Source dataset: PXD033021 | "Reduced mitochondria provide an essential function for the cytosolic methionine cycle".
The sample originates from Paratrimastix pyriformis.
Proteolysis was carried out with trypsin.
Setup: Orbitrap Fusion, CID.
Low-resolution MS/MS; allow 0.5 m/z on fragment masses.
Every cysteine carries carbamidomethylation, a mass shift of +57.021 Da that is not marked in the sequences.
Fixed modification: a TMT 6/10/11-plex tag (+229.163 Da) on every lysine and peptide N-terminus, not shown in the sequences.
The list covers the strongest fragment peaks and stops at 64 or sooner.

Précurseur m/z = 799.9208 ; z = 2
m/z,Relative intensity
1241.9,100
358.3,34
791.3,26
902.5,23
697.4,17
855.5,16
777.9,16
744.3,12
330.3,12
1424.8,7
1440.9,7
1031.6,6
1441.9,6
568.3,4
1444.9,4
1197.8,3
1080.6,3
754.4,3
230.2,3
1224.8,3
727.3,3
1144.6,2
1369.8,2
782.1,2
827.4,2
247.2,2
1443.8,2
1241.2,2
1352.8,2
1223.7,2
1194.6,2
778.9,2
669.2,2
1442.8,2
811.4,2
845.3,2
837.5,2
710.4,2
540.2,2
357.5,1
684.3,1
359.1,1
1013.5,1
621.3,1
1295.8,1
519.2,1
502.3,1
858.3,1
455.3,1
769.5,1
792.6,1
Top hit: QPLEGTPQNTER
Confidence: firm, 99%
Next best: nothing close
Modified residues: only the fixed ones
Chemical formula: C64[13C]4H112N19[15N]O24
Theoretical neutral mass: 1597.8263 Da
Precursor error: +0.5 ppm
Bond coverage: 10 of 11
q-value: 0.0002
Taxon: Paratrimastix pyriformis
Precursor neutral mass: 1597.827 Da
Order not shown by the fragments: P7-Q8
Peaks accounted for: y6 (744.3); y8 (902.5); y9 (1031.6); y10 (1144.6); y11 (1241.9); b1 (358.3); b3 (568.3); b4 (697.4); b5 (754.4); b6 (855.5); b8 (1080.6); b9 (1194.6); b10 (1295.8); b11 (1424.8); y6-NH3 (727.3); y11-H2O (1223.7); y11-NH3 (1224.8); a1 (330.3); p-H2O 2+ (791.3)